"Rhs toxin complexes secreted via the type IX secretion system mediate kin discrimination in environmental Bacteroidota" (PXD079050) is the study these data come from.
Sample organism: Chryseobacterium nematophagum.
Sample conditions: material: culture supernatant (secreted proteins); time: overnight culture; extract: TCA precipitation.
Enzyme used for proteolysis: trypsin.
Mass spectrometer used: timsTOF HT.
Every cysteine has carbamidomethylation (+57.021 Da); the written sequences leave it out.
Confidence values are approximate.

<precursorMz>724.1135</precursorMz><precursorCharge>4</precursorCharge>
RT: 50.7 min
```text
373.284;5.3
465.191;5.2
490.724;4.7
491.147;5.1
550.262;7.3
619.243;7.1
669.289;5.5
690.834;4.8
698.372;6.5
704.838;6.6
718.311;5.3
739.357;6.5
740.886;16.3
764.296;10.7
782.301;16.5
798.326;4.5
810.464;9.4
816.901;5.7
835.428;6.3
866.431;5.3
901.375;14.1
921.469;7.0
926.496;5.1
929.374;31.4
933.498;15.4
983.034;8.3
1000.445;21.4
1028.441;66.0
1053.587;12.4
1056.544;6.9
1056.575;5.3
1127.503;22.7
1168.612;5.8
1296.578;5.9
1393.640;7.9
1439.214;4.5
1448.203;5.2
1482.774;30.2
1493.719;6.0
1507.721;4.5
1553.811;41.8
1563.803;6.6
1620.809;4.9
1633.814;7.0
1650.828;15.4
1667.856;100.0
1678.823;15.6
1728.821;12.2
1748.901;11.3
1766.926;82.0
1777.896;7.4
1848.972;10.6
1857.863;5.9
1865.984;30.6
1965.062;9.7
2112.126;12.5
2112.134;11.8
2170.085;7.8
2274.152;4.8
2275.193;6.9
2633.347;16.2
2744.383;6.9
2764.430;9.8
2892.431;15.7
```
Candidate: MEDDKYFVVVNASNIDKDWNHILK
Match confidence: very strong
Other contenders: none in contention
Elemental formula: C130H197N33O40S
Precursor mass error: +4.6 ppm
Share of listed intensity explained: 74%
Bonds covered: 16 of 23
Source protein: Aminomethyltransferase (gcvT, A0A3M7LE30)
Organism: Chryseobacterium nematophagum
Order not fixed by the main ion series: N14-I15, K17-D18, W19-H21, I22-K24
Annotation:
373.284 y3+
465.191 b7++
491.147 b4+
619.243 b5+
698.372 y11++
764.296 b6-H2O+
782.301 b6+
810.464 y6+
901.375 a7+
921.469 y23+++
929.374 b7+
933.498 y16++
983.034 y17++
1000.445 a8+
1028.441 b8+
1053.587 y8+
1056.575 y18++
1127.503 b9+
1168.612 y9+
1393.640 b12-H2O+
1482.774 y12+
1553.811 y13+
1650.828 y14-NH3+
1667.856 y14+
1748.901 y15-H2O+
1766.926 y15+
1848.972 y16-NH3+
1865.984 y16+
1965.062 y17+
2112.126 y18+
2275.193 y19+
2633.347 y22+
2744.383 y23-H2O+